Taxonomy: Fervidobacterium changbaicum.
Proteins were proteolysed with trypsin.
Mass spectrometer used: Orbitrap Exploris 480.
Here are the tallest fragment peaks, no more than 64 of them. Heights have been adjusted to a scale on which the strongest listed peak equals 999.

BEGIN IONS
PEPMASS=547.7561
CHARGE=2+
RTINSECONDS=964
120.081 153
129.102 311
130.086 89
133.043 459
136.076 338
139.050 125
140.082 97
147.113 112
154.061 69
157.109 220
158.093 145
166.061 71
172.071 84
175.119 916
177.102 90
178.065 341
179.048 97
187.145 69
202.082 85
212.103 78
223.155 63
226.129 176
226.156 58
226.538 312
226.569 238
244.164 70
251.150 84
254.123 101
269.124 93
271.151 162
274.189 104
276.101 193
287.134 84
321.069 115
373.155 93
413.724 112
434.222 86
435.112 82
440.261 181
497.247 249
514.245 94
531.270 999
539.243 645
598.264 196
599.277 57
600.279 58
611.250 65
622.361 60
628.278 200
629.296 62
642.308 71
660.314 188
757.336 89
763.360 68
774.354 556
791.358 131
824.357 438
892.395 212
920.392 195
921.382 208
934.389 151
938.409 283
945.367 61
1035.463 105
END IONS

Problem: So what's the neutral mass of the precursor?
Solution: (m/z − 1.00728) × 2 = 1093.498 Da.

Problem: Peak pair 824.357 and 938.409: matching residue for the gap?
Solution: The gap comes to 114.052. The residue that fits is asparagine (N), residue mass 114.043.

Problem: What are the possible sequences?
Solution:
- RNPEMYER - 99%

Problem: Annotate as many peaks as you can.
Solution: 136.076 (imm. Y), 157.109 (y1-H2O), 158.093 (y1-NH3), 175.119 (y1), 254.123 (b2-NH3), 271.151 (b2), 287.134 (y2-NH3), 497.247 (b4), 539.243 (prec-NH3++), 598.264 (y4), 791.358 (b6), 824.357 (y6), 892.395 (a7), 920.392 (b7), 921.382 (y7-NH3), 938.409 (y7)

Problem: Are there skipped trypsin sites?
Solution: The sequence shows 1: after R1.

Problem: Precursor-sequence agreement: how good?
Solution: Calculation gives m/z 547.7560, hence an error of +0.2 ppm.

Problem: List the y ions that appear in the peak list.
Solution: y1, y4, y6 and y7.